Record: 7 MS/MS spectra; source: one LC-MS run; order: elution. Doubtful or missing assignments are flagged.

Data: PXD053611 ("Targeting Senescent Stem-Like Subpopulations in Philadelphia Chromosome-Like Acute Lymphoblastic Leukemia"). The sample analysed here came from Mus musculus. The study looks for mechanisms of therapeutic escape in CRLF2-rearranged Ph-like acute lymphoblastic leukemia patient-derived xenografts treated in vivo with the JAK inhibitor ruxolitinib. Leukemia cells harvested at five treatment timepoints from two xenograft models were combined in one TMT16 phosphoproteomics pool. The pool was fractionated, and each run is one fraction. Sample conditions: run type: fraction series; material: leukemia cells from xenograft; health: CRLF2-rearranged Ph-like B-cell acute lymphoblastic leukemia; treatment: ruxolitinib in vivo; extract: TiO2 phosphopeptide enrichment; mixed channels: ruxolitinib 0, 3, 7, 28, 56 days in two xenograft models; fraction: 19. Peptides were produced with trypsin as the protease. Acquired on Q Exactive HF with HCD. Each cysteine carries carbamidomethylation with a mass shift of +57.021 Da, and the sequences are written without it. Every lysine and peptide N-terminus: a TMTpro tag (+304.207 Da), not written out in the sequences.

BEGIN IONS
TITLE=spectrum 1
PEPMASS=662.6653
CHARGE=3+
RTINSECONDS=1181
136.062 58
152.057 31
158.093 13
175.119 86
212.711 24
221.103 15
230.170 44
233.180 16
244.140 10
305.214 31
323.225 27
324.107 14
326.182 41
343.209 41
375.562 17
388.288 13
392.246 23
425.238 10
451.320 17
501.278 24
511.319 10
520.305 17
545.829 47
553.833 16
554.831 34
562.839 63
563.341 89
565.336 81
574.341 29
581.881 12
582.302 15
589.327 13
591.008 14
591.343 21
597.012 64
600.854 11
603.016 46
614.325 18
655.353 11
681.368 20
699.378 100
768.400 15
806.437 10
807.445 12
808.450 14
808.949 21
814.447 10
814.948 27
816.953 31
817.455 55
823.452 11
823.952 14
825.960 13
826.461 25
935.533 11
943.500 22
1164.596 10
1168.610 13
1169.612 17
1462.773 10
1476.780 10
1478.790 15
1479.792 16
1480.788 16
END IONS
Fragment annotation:
175.119	y_1 +R
343.209	y_3 +PA
501.278	y_5 +GT
699.378	y_7 +PT
392.246	b_1 +S
520.305	b_2 +Q
158.093	y_1-NH3
326.182	y_3-NH3
681.368	y_7-H2O
768.400	y_8-H3PO4
600.854	y_9-H3PO4^2
589.327	b_3-H3PO4
511.319	b_4-H3PO4^2
305.214	whole tag
Peptide call: SQS[Phospho]KS[Phospho]PTGTPAR picked at isotope +1
Confidence in the match: 90%
Close rivals: SQS[Phospho]KSPT[Phospho]GTPAR picked at isotope +1 [5%]
Theoretical neutral mass: 1983.9677 Da
Cleavages seen: 6 of 11
Protein: Transformer-2 protein homolog alpha (Tra2a, Q6PFR5)
Residues the ladder does not order: S3-S5, P6-T7, G8-T9, P10-A11

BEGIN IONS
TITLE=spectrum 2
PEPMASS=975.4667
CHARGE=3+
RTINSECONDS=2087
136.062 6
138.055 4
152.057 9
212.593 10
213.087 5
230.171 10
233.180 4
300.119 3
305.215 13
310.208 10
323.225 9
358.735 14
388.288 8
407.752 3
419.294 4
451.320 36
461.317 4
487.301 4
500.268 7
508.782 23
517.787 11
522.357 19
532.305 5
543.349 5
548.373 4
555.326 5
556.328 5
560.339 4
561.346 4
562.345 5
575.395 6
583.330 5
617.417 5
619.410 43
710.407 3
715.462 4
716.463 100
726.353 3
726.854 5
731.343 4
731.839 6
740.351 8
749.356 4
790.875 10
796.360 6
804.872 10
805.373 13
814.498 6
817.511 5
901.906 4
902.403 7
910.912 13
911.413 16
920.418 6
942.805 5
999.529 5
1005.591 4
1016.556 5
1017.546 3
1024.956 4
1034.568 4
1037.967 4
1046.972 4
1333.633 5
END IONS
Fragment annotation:
451.320	y_1 +K
522.357	y_2 +A
619.410	y_3 +P
310.208	y_3^2
716.463	y_4 +P
358.735	y_4^2
817.511	y_5 +T
1005.591	y_7 +ST
461.317	b_1 +R
617.417	b_2 +R
1034.568	b_6
517.787	b_6^2
814.498	b_4-H2O
407.752	b_4-H2O^2
1016.556	b_6-H2O
1017.546	b_6-NH3
508.782	b_6-H2O^2
740.351	b_10-H3PO4^2
804.872	b_11-H3PO4^2
910.912	b_13-H3PO4^2
213.087	internal-PD
300.119	internal-PDS
305.215	whole tag
805.373	b_11-H3PO4^2 M+1
911.413	b_13-H3PO4^2 M+1
Peptide call: RRQSSDSCS[Phospho]EEPDSTTPPAK picked at isotope +1
Confidence in the match: 40%
Close rivals: RRQS[Phospho]SDSCSEEPDSTTPPAK picked at isotope +1 [35%]; RRQSSDS[Phospho]CSEEPDSTTPPAK picked at isotope +1 [25%]
Protein: Zinc finger protein 687 (Znf687, Q9D2D7)

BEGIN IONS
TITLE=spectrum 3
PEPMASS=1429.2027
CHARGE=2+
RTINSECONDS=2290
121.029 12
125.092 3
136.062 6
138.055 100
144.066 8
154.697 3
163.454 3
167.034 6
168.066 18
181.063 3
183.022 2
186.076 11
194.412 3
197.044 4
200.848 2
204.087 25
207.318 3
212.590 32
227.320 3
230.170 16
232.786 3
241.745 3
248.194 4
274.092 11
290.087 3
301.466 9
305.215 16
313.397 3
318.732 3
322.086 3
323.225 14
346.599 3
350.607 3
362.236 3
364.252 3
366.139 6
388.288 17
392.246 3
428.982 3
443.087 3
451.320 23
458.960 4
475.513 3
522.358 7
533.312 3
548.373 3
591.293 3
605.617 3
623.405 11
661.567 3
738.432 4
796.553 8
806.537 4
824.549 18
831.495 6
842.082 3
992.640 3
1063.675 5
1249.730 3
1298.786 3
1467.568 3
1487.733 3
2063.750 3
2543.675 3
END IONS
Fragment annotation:
451.320	y_1 +K
522.358	y_2 +A
623.405	y_3 +T
738.432	y_4 +D
392.246	b_1 +S
824.549	b_2 +K
992.640	b_4 +PA
1063.675	b_5 +A
1249.730	b_7 +AD
806.537	b_2-H2O
364.252	a_1
796.553	a_2
305.215	whole tag
Peptide call: SKPAAADS[Phospho]EGEEEEDTAK picked at isotope +1
Confidence in the match: 99%
Theoretical neutral mass: 2855.3895 Da
Cleavages seen: 9 of 17
Protein: ATP-binding cassette sub-family F member 1 (Abcf1, Q5RL55)
Residues the ladder does not order: P3-A4, A6-D7, S8-E14

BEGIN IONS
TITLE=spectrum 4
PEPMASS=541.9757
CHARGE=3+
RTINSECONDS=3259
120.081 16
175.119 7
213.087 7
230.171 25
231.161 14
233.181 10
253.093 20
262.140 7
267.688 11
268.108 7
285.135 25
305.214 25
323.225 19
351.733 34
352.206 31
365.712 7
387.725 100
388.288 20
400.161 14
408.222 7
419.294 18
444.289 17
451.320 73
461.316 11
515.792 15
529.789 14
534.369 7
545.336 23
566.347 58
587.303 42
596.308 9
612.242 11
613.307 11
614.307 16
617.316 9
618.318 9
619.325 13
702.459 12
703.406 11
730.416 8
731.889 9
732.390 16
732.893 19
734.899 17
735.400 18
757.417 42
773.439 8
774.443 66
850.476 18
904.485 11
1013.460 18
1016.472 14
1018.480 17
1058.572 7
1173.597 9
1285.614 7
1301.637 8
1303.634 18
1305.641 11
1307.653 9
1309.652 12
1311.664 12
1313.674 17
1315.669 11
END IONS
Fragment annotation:
451.320	y_1 +K
566.347	y_2 +N[Deamidated]
703.406	y_3 +H
352.206	y_3^2
461.316	b_1 +R
231.161	b_1^2
1058.572	b_6
529.789	b_6^2
1173.597	b_7 +N[Deamidated]
587.303	b_7^2
545.336	b_2-NH3
904.485	b_5-NH3
534.369	a_2
305.214	whole tag
Peptide call: RTVEMHN[Deamidated]K
Confidence in the match: 95%
Theoretical neutral mass: 1622.9060 Da
Precursor mass error: -0.4 ppm
Cleavages seen: 4 of 7
Protein: Hexokinase-1 (Hk1, P17710)
Residues the ladder does not order: T2-M5

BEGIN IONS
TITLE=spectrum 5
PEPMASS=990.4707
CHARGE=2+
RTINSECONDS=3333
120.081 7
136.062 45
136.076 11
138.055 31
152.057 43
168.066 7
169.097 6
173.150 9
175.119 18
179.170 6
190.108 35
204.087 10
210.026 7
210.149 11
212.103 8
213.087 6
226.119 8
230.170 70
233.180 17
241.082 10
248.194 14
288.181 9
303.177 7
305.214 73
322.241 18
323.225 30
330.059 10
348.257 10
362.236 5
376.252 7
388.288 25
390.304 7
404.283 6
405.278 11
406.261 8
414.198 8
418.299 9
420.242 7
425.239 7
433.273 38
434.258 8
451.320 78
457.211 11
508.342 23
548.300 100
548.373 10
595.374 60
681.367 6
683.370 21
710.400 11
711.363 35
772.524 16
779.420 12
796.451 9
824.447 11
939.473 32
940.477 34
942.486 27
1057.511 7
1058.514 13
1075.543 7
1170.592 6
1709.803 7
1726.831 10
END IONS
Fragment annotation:
451.320	y_1 +K
508.342	y_2 +G
595.374	y_3 +S
710.400	y_4 +D
433.273	b_1 +Q
548.300	b_2 +D
711.363	b_3 +Y
824.447	b_4 +I
939.473	b_5 +D
779.420	y_5-H3PO4
942.486	y_6-H3PO4
1057.511	y_7-H3PO4
1170.592	y_8-H3PO4
405.278	a_1
683.370	a_3
796.451	a_4
136.076	imm(Y)
305.214	whole tag
940.477	b_5 M+1
1058.514	y_7-H3PO4 M+1
Peptide call: QDYIDYS[Phospho]DSGK picked at isotope +1
Confidence in the match: 99%
Theoretical neutral mass: 1977.9218 Da
Cleavages seen: 9 of 10
Protein: H/ACA ribonucleoprotein complex subunit DKC1 (Dkc1, Q9ESX5)
Residues the ladder does not order: Y6-S7

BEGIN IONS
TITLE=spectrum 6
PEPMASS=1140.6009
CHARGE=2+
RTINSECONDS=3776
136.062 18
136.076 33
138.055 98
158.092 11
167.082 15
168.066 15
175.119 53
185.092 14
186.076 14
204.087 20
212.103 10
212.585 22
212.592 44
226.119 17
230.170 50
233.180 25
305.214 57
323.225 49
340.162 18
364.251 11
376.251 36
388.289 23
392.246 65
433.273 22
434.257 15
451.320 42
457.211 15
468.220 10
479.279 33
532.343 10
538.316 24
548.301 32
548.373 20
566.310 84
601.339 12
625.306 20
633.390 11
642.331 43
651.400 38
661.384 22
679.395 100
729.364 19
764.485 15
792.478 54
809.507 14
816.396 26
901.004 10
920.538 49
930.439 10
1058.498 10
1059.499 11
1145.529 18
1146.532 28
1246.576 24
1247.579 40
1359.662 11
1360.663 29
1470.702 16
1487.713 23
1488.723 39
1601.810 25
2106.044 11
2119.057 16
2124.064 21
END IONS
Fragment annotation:
175.119	y_1 +R
642.331	y_5
729.364	y_6 +S
816.396	y_7 +S
930.439	y_8 +N
1058.498	y_9 +Q
1145.529	y_10 +S
1246.576	y_11 +T
1359.662	y_12 +L
1487.713	y_13 +Q
392.246	b_1 +S
479.279	b_2 +S
566.310	b_3 +S
679.395	b_4 +L
792.478	b_5 +I
920.538	b_6 +Q
158.092	y_1-NH3
625.306	y_5-NH3
1470.702	y_13-NH3
548.301	b_3-H2O
661.384	b_4-H2O
364.251	a_1
538.316	a_3
651.400	a_4
764.485	a_5
167.082	internal-SP-H2O
185.092	internal-SP
212.103	internal-PN
340.162	internal-PNQ
468.220	internal-PNQQ
305.214	whole tag
1059.499	y_9 M+1
1146.532	y_10 M+1
1247.579	y_11 M+1
1360.663	y_12 M+1
1488.723	y_13 M+1
Peptide call: SSSLIQLTSQNSSPNQQR picked at isotope +1
Confidence in the match: 99%
Theoretical neutral mass: 2278.1838 Da
Cleavages seen: 14 of 17
Protein: Cleavage and polyadenylation specificity factor subunit 4 (Cpsf4, E0CXT7)
Residues the ladder does not order: P14-Q17

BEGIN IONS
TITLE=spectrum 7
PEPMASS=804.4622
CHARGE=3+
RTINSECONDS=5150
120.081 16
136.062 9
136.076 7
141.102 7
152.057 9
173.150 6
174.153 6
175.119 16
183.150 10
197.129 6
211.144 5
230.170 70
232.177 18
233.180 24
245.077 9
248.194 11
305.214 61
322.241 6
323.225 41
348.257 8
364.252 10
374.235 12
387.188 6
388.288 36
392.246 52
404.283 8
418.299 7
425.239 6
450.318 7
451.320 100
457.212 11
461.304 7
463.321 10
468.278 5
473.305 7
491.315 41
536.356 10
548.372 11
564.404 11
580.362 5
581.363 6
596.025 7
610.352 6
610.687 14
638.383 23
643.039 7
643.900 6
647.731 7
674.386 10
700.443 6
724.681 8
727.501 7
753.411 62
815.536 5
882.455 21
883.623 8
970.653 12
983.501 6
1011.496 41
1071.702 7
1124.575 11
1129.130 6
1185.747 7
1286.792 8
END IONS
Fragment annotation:
451.320	y_1 +K
883.623	y_2 +K
970.653	y_3 +S
1071.702	y_4 +T
536.356	y_4^2
1185.747	y_5 +N
1286.792	y_6 +T
643.900	y_6^2
700.443	y_7^2 +L
392.246	b_1 +S
491.315	b_2 +V
638.383	b_3 +F
753.411	b_4 +D
882.455	b_5 +E
1011.496	b_6 +E
1124.575	b_7 +L
473.305	b_2-H2O
364.252	a_1
463.321	a_2
983.501	a_6
245.077	internal-DE
120.081	imm(F)
305.214	whole tag
Peptide call: SVFDEELTNTSKK picked at isotope +1
Confidence in the match: 99%
Theoretical neutral mass: 2409.3573 Da
Cleavages seen: 12 of 12
Protein: Probable ATP-dependent RNA helicase DDX27 (Ddx27, Q921N6)
Residues the ladder does not order: none